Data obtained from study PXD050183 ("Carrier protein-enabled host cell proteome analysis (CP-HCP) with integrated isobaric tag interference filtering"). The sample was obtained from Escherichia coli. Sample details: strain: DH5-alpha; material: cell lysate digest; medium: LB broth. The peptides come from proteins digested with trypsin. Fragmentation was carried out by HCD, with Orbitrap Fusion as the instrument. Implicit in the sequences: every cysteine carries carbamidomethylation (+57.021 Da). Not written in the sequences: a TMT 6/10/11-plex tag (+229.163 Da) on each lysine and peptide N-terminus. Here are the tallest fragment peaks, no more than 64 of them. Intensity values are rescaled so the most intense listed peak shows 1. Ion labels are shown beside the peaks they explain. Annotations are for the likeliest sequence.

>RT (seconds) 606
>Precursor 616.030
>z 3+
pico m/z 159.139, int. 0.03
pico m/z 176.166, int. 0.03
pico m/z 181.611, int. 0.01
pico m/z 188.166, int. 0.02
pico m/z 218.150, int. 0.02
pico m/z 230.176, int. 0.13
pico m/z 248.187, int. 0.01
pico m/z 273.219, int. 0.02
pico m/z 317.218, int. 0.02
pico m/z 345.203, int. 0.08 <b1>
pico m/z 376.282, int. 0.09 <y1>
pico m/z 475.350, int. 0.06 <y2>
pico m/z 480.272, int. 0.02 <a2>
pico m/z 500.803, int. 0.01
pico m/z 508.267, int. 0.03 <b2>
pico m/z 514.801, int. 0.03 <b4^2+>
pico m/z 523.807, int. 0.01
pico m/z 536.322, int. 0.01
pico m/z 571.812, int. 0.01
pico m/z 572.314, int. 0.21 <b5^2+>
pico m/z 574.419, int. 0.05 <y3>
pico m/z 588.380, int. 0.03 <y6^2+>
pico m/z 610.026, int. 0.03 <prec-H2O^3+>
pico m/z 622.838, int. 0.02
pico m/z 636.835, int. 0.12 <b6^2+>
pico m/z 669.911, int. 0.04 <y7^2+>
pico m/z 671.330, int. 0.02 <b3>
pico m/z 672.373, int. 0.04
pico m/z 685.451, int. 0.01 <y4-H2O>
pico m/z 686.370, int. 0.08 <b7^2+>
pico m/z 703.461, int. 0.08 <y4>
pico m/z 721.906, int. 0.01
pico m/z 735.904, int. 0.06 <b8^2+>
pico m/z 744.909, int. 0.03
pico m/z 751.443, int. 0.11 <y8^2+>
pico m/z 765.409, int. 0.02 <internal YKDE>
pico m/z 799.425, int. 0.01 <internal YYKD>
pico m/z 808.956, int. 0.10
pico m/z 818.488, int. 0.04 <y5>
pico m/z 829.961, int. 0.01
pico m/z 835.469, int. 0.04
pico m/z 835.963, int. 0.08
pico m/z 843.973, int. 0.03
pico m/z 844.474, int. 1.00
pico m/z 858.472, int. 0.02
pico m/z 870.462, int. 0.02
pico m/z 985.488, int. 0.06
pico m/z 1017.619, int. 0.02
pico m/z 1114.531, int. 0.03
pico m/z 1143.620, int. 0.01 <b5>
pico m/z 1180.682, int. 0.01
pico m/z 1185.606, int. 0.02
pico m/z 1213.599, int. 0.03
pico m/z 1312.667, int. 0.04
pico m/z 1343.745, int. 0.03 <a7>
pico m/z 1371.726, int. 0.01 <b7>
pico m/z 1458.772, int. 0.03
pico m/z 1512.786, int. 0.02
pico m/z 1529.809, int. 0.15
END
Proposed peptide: DYYKDEVVK
Probability: 99%
Alternative assignments: none close
Mods: only the fixed ones
Matched intensity: 38%
Cleavages seen: 8 of 8
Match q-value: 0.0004
From protein: Large ribosomal subunit protein uL5 (rplE, P62401)
Residues: 6-14
Organism: Escherichia coli
Observed mass: 1845.068 Da
Residues whose order the peaks leave open: none